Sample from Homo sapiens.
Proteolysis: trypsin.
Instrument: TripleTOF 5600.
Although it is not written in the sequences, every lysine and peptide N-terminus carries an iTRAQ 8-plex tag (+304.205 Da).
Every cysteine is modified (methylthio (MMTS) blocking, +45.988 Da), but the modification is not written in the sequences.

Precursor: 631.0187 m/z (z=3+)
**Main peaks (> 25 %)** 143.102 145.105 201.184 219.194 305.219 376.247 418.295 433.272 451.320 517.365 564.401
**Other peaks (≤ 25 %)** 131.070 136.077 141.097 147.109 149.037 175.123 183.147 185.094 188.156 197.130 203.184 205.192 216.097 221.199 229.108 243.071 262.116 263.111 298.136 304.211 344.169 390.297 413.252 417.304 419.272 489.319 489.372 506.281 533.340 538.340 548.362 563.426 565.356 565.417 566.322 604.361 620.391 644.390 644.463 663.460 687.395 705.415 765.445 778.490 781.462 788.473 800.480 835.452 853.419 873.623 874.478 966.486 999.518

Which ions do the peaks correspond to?
376.247: b1+, 451.320: y1+, 564.401: y2+, 604.361: b3+, 663.460: y3+, 687.395: b4-H2O+, 705.415: b4+, 778.490: y4+, 966.486: b6+

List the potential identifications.
#1 ALDTM[Oxidation]NFDVIK - confident, 99%

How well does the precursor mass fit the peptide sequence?
m/z calculated: 631.0200. Resulting error: -2.1 ppm.

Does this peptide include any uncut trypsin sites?
Missed sites: 0.

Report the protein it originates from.
Polyadenylate-binding protein 1 (PABPC1, P11940), residues 68 to 78; it is shared, with other genes numbering 2.